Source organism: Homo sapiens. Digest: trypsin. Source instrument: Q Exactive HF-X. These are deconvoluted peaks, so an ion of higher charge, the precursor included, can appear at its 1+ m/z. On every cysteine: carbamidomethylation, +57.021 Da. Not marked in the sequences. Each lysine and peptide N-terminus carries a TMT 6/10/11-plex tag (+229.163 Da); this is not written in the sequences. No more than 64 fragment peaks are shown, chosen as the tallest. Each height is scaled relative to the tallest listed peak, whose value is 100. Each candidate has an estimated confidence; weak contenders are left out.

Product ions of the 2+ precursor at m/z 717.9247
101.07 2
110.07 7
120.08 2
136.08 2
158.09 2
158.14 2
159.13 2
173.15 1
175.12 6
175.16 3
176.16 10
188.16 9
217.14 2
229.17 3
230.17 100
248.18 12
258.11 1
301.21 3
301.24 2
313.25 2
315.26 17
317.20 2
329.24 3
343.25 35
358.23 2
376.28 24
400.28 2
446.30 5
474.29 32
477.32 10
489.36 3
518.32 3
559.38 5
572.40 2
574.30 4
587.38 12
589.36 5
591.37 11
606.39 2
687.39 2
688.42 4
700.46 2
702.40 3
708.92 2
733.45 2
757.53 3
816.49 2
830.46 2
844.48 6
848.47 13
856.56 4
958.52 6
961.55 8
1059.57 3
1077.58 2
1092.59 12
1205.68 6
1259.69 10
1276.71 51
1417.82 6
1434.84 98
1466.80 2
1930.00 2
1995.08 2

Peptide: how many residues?
It contains 8 residues.

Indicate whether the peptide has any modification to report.
No.

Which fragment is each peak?
376.28,y1 +K
477.32,y2 +T
591.37,y3 +N
848.47,y5 +EQ
961.55,y6 +I
1092.59,y7 +M
343.25,b1 +L
474.29,b2 +M
587.38,b3 +I
844.48,b5 +EQ
958.52,b6 +N
1059.57,b7 +T
702.40,y4-NH3
830.46,y5-H2O
315.26,a1
446.30,a2
559.38,a3
816.49,a5
708.92,precursor-H2O++
1434.84,precursor
101.07,immonium Q
230.17,tag ion

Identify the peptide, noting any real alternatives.
LMIEQNTK
ID confidence: 99%

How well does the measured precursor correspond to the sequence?
Computed m/z 717.9232, giving +2.1 ppm error.